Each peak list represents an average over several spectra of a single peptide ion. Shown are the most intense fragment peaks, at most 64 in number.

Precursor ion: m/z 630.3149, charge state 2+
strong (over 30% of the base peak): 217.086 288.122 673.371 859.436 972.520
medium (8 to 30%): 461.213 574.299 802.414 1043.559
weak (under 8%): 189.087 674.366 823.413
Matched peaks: 189.087 (a2), 217.086 (b2), 288.122 (b3), 461.213 (y4), 574.299 (y5), 673.371 (y6), 674.366 (y6 isotope), 802.414 (y7), 859.436 (y8), 972.520 (y9), 1043.559 (y10)
Candidate peptides:
  SEALGEVLNGDR, 99%
Modifications: none
Theoretical neutral mass: 1258.6153 Da
Cleavages seen: 7 of 11
Order taken from the database: S1-E2, N9-R12

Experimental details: Sample organism: Zea mays. The method of fragmentation was CID.